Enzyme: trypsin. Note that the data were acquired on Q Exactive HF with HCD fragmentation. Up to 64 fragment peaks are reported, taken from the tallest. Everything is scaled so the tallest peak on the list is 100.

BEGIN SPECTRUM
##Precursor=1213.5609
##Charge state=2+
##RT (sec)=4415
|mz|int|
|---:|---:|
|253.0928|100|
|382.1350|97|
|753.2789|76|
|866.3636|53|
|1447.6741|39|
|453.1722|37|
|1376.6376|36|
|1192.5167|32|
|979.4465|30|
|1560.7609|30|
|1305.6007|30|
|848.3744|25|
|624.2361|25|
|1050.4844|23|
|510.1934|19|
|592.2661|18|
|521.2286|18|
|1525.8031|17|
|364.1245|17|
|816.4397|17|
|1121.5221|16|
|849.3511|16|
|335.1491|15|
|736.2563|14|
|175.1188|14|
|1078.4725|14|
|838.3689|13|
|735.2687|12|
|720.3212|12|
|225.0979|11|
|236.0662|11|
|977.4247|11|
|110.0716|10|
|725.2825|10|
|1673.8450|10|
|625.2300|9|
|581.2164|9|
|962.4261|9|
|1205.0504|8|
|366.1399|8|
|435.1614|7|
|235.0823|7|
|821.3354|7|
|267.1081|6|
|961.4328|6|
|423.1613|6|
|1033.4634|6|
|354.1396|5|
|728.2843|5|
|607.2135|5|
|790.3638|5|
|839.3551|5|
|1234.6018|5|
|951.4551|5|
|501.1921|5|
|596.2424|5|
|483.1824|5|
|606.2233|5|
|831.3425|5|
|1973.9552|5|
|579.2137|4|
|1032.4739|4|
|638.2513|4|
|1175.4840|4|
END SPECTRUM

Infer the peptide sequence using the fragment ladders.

Precursor record: m/z 1213.5609 | charge 2+ | neutral mass 2425.107 Da.

y ladder as read from the C-terminus, with water plus a proton (19.018) as the base:
y1 175.1188: +156.1010 = R
y2 335.1491: +160.0303 = C(+57.02)
y3 521.2286: +186.0795 = W
y4 592.2661: +71.0375 = A
y5 720.3212: +128.0551 = Q
y6 848.3744: +128.0532 = Q
y7 977.4247: +129.0503 = E
y8 1078.4725: +101.0478 = T
y9 1192.5167: +114.0442 = N
y10 1305.6007: +113.0840 = L/I
y11 1376.6376: +71.0369 = A
y12 1447.6741: +71.0365 = A
y13 1560.7609: +113.0868 = L/I
y14 1673.8450: +113.0841 = L/I
y(n) 1973.9552: +300.1102 = a gap, perhaps H + Y, or N + W
From the end of the y ladder to the whole peptide (MH+): 452.16 = a gap, not read here

Start at 1.007 (a proton) and follow the b series from the N-terminus:
b2 253.0928: +252.0855 = a gap, perhaps D + H
b3 382.1350: +129.0422 = E
b4 453.1722: +71.0372 = A
b5 510.1934: +57.0212 = G
b6 624.2361: +114.0427 = N
b7 753.2789: +129.0428 = E
b8 866.3636: +113.0847 = L/I
b9 979.4465: +113.0829 = L/I
b10 1050.4844: +71.0379 = A
b11 1121.5221: +71.0377 = A
b12 1234.6018: +113.0797 = L/I

Combined: [252.0855 Da]EAGNELLAALNTEQQAWC[Carbamidomethyl]R. These steps give only the mass of each gap. I and L are not distinguished.

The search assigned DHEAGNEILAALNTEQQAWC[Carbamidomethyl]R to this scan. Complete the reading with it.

DH weighs 252.086, for the gap of 252.0855.
Whole peptide: calculated 2425.108 Da, measured 2425.107.

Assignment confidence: 99%
Assignments: 110.0716 (imm. H); 175.1188 (y1); 225.0979 (a2); 235.0823 (b2-H2O); 253.0928 (b2); 267.1081 (int. HE); 335.1491 (y2); 354.1396 (a3); 364.1245 (b3-H2O); 382.1350 (b3); 435.1614 (b4-H2O); 453.1722 (b4); 510.1934 (b5); 521.2286 (y3); 592.2661 (y4); 596.2424 (a6); 606.2233 (b6-H2O); 607.2135 (b6-NH3); 624.2361 (b6); 720.3212 (y5); 725.2825 (a7); 735.2687 (b7-H2O); 736.2563 (b7-NH3); 753.2789 (b7); 838.3689 (a8); 848.3744 (y6); 866.3636 (b8); 951.4551 (a9); 961.4328 (b9-H2O); 962.4261 (b9-NH3); 977.4247 (y7); 979.4465 (b9); 1032.4739 (b10-H2O); 1033.4634 (b10-NH3); 1050.4844 (b10); 1078.4725 (y8); 1121.5221 (b11); 1175.4840 (y9-NH3); 1192.5167 (y9); 1205.0504 (prec-NH3++); 1234.6018 (b12); 1305.6007 (y10); 1376.6376 (y11); 1447.6741 (y12); 1560.7609 (y13); 1673.8450 (y14); 1973.9552 (y17)